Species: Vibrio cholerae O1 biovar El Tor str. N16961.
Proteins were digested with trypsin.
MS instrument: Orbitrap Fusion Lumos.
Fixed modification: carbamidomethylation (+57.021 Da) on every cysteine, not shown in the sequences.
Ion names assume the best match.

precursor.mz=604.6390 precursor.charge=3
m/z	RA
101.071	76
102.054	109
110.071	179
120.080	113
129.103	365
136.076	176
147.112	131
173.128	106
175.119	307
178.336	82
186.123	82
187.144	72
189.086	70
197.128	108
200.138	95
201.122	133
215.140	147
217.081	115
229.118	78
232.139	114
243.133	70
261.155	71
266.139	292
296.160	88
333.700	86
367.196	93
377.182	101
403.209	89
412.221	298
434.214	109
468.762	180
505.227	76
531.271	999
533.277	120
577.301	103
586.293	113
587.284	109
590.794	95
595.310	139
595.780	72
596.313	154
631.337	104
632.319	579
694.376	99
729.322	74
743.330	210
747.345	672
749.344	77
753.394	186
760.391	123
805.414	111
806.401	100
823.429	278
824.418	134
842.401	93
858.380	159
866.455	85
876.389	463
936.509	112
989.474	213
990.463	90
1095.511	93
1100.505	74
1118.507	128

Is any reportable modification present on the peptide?
Yes (deamidation on N3).

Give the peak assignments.
y1 at 175.12 | y3 at 434.21 | y4 at 531.27 | y4++ at 266.14 | y5 at 632.32 | y6 at 747.35 | y7 at 876.39 | y8 at 989.47 | y9 at 1118.51 | y14++ at 842.40 | b5 at 595.31 | b6 at 694.38 | b7 at 823.43 | b7++ at 412.22 | b8 at 936.51 | b8++ at 468.76 | b9++ at 533.28 | b10++ at 590.79 | y6-H2O at 729.32 | y7-H2O at 858.38 | y9-H2O at 1100.51 | b5-H2O at 577.30 | b7-H2O at 805.41 | b7-NH3 at 806.40 | b7-H2O++ at 403.21 | int(TV-CO) at 173.13 | int(DT-CO) at 189.09 | int(TV) at 201.12 | int(EL-CO) at 215.14 | int(DT) at 217.08 | int(IN[Deamidated]) at 229.12 | int(EL) at 243.13 | imm E at 102.05 | imm H at 110.07

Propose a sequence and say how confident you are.
KIN[Deamidated]HTVELEDTPCVR 95%

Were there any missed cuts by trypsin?
After K1; 1 in total.

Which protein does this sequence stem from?
Large ribosomal subunit protein uL30 (rpmD, Q9KP02), residues 30 to 44.

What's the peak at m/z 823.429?
What appears at m/z 823.429 is b7, namely the first 7 residues (KINHTVE), charge 1+.

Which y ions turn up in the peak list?
y1, y3, y4, y5, y6, y7, y8, y9 and y14.